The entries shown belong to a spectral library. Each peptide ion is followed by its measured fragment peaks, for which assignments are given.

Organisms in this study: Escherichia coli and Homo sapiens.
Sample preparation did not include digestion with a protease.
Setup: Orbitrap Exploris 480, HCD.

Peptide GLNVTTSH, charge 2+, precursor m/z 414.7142
129.102=1.000|110.071=0.630 imm H|167.019=0.562|143.118=0.463 a2+|169.133=0.334|
267.109=0.272|156.077=0.248 y1+|628.303=0.244|445.199=0.240 y4+|261.010=0.236|
242.998=0.233|372.220=0.225|389.240=0.222|699.345=0.190|389.492=0.188|
171.113=0.181 b2+|240.136=0.165|671.347=0.161|243.108=0.160 y2+|658.312=0.160 y6+|
230.150=0.150|395.206=0.150|197.129=0.146|132.102=0.139|444.245=0.137|
186.124=0.122|332.692=0.119|120.012=0.119|205.101=0.114|248.630=0.114|
217.612=0.110|136.076=0.110|169.016=0.110|557.267=0.109|234.632=0.100|
239.114=0.098|344.159=0.097 y3+|545.289=0.096|271.004=0.089|357.226=0.089
Probability: 99%

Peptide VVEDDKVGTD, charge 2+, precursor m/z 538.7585
171.149=1.000 a2+|878.374=0.561 y8+|129.102=0.558|199.144=0.290 b2+|749.333=0.274 y7+|
587.267=0.230|836.363=0.218|110.071=0.216|860.361=0.201 y8-H2O+|569.257=0.147|
634.306=0.120 y6+|173.092=0.115|977.443=0.093 y9+|301.059=0.092|136.076=0.092|
488.198=0.084 int EDDK|156.076=0.079|201.123=0.074 int VE-CO|474.209=0.069|299.061=0.069|
244.130=0.068 int DK|842.386=0.066|686.334=0.062 b6+|644.283=0.058|470.187=0.058|
519.277=0.056 y5+|745.333=0.055|473.698=0.054|417.037=0.053|120.081=0.048|
458.225=0.047 int DDKV|727.333=0.046|641.360=0.046|226.121=0.046|333.178=0.045|
229.118=0.045 int VE|452.180=0.045|635.358=0.042|741.449=0.041|616.290=0.040 y6-H2O+
Probability: 99%